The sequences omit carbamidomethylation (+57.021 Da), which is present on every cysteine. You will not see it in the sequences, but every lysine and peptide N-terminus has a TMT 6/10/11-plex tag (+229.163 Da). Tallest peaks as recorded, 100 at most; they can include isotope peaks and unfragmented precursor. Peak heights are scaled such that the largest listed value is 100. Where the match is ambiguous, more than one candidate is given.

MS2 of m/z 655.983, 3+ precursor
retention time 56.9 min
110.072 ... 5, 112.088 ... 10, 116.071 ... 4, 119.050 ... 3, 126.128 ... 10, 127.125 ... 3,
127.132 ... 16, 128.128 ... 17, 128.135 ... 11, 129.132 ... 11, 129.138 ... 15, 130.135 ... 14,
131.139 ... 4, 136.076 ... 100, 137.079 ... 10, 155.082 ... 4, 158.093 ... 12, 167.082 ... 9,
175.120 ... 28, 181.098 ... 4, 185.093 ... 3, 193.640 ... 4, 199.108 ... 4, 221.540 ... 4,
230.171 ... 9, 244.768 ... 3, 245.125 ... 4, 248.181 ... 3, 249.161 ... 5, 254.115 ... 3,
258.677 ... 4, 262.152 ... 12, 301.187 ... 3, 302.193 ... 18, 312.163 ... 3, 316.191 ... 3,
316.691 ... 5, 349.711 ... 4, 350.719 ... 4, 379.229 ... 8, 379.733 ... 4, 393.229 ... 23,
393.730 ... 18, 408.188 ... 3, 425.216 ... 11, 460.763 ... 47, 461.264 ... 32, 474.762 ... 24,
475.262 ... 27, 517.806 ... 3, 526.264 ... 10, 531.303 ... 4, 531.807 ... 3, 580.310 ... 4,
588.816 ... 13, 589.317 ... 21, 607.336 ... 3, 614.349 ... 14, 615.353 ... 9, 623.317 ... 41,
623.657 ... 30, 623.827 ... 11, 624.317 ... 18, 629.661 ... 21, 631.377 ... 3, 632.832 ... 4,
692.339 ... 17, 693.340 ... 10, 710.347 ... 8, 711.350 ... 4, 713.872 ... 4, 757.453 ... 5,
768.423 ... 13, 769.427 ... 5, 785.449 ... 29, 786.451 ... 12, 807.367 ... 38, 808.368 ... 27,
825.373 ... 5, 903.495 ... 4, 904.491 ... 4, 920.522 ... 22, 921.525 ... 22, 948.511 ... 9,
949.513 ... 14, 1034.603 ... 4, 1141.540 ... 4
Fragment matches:
y1+: 175.12
y2+: 262.15
y3+: 425.22
y4+: 526.26
y5+: 623.32
y5++: 312.16
b1++: 193.64
b4+: 631.38
b4++: 316.19
b6+: 785.45
b6++: 393.23
b7+: 948.51
b7++: 474.76
b8++: 531.30
b9++: 588.82
y1-NH3+: 158.09
y2-NH3+: 245.13
y3-NH3+: 408.19
y6-H3PO4+: 692.34
y7-H3PO4+: 807.37
b4-NH3+: 614.35
b6-NH3+: 768.42
a6+: 757.45
a7+: 920.52
internal-PG: 155.08
internal-SP-H2O: 167.08
internal-PT-H2O: 181.10
internal-SP: 185.09
internal-PT: 199.11
Imm-R-NH3: 112.09
Imm-Y: 136.08
whole tag: 230.17
reporter ion: 126.13
reporter ion: 127.13
reporter ion: 127.13
reporter ion: 128.13
reporter ion: 128.14
reporter ion: 129.13
reporter ion: 129.14
reporter ion: 130.14
reporter ion: 131.14
Imm-Y isotope: 137.08
b6++ isotope: 393.73
b7++ isotope: 475.26
b8++ isotope: 531.81
b4-NH3+ isotope: 615.35
y5+ isotope: 624.32
y6-H3PO4+ isotope: 693.34
b6-NH3+ isotope: 769.43
b6+ isotope: 786.45
y7-H3PO4+ isotope: 808.37
a7+ isotope: 921.53
Top hit: RASSPGYIDS(+79.97)PTYSR
Chance of being right: 99%
Modified residues: phosphorylation on S10
Share of listed intensity explained: 71%
Protein: Actin-binding LIM protein 3 (Ablim3, Q69ZX8)
Location: 370-384
Measured neutral mass: 1964.927 Da
Residues the ladder does not order: A2-S4, P5-G6

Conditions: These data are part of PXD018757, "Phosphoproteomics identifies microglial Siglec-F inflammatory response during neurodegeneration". The biological source of the sample is Mus musculus. Recorded for this sample: method: TMT labelled, phosphopeptide enrichment, LC-MS/MS. The enzyme used for digestion was trypsin. Fragment ions were generated by HCD.